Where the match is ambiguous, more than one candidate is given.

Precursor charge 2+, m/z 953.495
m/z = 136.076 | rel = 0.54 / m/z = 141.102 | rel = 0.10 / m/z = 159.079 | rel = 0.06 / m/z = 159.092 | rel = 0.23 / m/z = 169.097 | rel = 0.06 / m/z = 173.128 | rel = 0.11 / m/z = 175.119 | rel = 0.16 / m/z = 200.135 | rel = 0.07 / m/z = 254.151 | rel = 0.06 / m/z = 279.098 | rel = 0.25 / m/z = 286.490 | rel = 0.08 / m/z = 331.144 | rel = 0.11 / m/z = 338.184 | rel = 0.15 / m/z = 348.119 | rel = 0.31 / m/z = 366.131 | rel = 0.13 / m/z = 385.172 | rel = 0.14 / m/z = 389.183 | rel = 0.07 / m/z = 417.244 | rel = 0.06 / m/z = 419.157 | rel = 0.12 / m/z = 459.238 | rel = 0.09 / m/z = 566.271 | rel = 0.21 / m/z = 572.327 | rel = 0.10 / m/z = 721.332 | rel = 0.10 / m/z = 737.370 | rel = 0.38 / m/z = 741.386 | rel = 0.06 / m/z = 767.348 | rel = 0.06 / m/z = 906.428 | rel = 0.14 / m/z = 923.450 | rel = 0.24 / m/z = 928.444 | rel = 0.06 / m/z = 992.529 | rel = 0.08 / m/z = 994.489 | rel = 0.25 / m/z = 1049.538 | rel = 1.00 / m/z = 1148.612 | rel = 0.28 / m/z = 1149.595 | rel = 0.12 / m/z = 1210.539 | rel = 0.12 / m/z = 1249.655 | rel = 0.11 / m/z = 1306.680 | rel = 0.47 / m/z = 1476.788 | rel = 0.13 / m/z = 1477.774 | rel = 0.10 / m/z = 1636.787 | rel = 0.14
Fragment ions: y1 (175.119), internal GIC[Carbamidomethyl] (331.144), y3 (417.244), y9 (992.529), y10 (1049.538), y11 (1148.612), y12 (1249.655), y13 (1306.680), y15 (1476.788), y16 (1636.787)
Likeliest peptide: VGIC[Carbamidomethyl]GLGTVGGGTFNVLER
Conf.: 99%
Chemical formula: C82H136N24O26S
Calculated monoisotopic mass: 1904.9778 Da
Backbone bonds with an ion: 9 of 18
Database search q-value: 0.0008
Protein: Homoserine dehydrogenase (hom, P29365)
Location: 6-24
Observed mass: 1904.975 Da

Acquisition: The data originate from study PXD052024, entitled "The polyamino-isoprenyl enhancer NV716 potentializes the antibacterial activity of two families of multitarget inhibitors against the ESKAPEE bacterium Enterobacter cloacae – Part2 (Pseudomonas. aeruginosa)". The sample was taken from Pseudomonas aeruginosa BWHPSA046. Sample conditions: strain: PAO1; material: total cell lysate; extract: streptavidin enrichment of desthiobiotin-clicked proteins. Digestion of the proteins employed trypsin. For these measurements the instrument was Q Exactive Plus. Multiply charged fragments may be listed at their singly charged m/z, since the data were charge-deconvoluted.